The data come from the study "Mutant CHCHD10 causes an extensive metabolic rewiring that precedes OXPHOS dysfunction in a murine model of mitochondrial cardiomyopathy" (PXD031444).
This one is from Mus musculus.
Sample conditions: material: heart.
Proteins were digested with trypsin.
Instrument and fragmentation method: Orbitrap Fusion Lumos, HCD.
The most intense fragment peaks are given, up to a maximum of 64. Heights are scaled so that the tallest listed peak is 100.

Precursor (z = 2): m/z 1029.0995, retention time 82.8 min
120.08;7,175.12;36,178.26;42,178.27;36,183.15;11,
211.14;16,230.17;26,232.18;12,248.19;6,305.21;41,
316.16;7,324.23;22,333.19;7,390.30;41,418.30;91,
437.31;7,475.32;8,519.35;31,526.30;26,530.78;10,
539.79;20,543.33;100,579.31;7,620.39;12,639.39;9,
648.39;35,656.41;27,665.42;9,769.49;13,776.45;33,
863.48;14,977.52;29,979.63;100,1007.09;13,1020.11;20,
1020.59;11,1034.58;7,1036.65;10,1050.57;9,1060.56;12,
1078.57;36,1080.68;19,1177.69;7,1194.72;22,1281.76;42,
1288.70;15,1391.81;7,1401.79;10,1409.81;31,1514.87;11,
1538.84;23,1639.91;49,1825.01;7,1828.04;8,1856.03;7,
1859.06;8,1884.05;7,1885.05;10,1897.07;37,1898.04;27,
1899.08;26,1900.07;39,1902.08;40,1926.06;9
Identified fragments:
m/z 175.12: y1
m/z 333.19: y3
m/z 543.33: y5
m/z 656.41: y6
m/z 769.49: y7
m/z 979.63: y9
m/z 1080.68: y10
m/z 1194.72: y11
m/z 1281.76: y12
m/z 1409.81: y13
m/z 1538.84: y14
m/z 1639.91: y15
m/z 418.30: b1
m/z 519.35: b2
m/z 648.39: b3
m/z 776.45: b4
m/z 863.48: b5
m/z 977.52: b6
m/z 1078.57: b7
m/z 1288.70: b9
m/z 1401.79: b10
m/z 1514.87: b11
m/z 316.16: y3-NH3
m/z 526.30: y5-NH3
m/z 639.39: y6-NH3
m/z 1177.69: y11-NH3
m/z 1391.81: y13-H2O
m/z 1060.56: b7-H2O
m/z 390.30: a1
m/z 620.39: a3
m/z 1050.57: a7
m/z 1020.59: parent-NH3^2
m/z 183.15: internal PL-CO
m/z 211.14: internal PL
m/z 324.23: internal PLL
m/z 437.31: internal PLLL
m/z 305.21: tag ion
Rank 1: (tmtpro)-LTEQSNTPLLLPLSAR
Probability correct: 99%
Elemental formula: C85[13C]7H158N22[15N]2O28
Monoisotopic mass: 2056.1853 Da
Cleavages seen: 12 of 15
Source protein: Isoform ZAKbeta of Mitogen-activated protein kinase kinase kinase 20 (Map3k20, Q9ESL4-2)
Position in protein: 322-337
Species: Mus musculus
Neutral mass: 2056.184 Da